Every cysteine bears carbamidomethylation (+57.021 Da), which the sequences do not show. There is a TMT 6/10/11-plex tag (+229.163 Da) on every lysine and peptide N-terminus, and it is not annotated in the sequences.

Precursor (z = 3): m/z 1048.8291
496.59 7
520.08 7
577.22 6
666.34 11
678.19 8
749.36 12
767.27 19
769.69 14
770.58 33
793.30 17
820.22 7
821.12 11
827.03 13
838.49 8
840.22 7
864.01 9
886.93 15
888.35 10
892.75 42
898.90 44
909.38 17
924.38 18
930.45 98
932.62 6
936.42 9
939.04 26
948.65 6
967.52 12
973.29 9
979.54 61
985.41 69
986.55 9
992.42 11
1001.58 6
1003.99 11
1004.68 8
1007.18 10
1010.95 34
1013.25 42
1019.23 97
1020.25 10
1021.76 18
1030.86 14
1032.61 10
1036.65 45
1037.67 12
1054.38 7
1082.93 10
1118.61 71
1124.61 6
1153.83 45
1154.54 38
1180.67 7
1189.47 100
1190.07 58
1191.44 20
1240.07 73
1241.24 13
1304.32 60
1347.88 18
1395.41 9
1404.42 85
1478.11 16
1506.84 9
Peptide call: AM(+15.99)ANCQAAQGQYVHTGSSGAAATQSLFTA
Match probability: 99%
Modifications: oxidation on M2
Calculated mass: 3143.4603 Da
Precursor mass error: +1.6 ppm
Intensity explained: 45%
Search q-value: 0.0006
Protein's organism: Mus musculus
Neutral mass: 3143.465 Da
Termini: one end was not made by the enzyme
Interpreted peaks: 666.34: y6, 767.27: y7 +T, 838.49: y8 +A, 909.38: y9 +A, 1124.61: y12 +SGA, 1506.84: y16, 793.30: b5, 992.42: b7 +QA, 496.59: b7++, 1191.44: b9 +AQ, 888.35: b14++, 939.04: b15++ +T, 967.52: b16++ +G, 1010.95: b17++ +S, 1054.38: b18++ +S, 1082.93: b19++ +G, 1118.61: b20++ +A, 1153.83: b21++ +A, 1189.47: b22++ +A, 1240.07: b23++ +T, 1304.32: b24++ +Q, 1347.88: b25++ +S, 1404.42: b26++ +L, 1478.11: b27++ +F, 520.08: y5-H2O, 749.36: y7-H2O, 1032.61: y21-H2O++, 1180.67: b22-H2O++

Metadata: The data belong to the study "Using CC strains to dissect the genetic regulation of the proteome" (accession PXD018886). The biological source of the sample is Mus musculus. Conditions of this sample: material: liver; strain: Collaborative Cross inbred strains (mixed); mixed: 10 Collaborative Cross mice of both sexes plus pooled reference channel. Digested with trypsin. Instrument and fragmentation method: Orbitrap Fusion Lumos, CID. The fragment scans are low resolution (about ±0.5 m/z).